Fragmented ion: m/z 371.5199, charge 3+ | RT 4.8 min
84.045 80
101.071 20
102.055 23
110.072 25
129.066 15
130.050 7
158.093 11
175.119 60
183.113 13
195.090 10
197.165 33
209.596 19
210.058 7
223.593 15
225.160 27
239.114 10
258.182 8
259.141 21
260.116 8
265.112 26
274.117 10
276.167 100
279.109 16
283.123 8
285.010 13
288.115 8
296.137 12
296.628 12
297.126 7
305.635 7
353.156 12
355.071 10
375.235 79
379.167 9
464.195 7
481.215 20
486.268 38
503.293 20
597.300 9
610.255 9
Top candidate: GTHGQEQVTR
Confidence in the match: almost certain
Molecular formula: C44H73N17O17
Precursor error: +0.8 ppm
Matched intensity: 68%
Backbone bonds with an ion: 7 of 9
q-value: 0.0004
Protein: Large ribosomal subunit protein eL24 (rpl-24, O01868)
Residues: 62-71
Precursor neutral mass: 1111.538 Da
Residues the ladder does not order: G1-H3
Assignments: 175.119 = y1+, 276.167 = y2+, 375.235 = y3+, 503.293 = y4+, 296.137 = b3+, 353.156 = b4+, 481.215 = b5+, 610.255 = b6+, 305.635 = b6++, 158.093 = y1-NH3+, 259.141 = y2-NH3+, 486.268 = y4-NH3+, 296.628 = b6-H2O++, 195.090 = int HG, 239.114 = int TH, 84.045 = Imm-E-H2O, 101.071 = Imm-Q, 102.055 = Imm-E, 110.072 = Imm-H

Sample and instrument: Species in the dataset: Caenorhabditis elegans and Homo sapiens. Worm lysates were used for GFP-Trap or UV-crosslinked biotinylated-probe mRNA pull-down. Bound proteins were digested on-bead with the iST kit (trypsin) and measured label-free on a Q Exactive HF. Protease for the digest: trypsin. For these measurements the instrument was Q Exactive HF and fragmentation was done by HCD.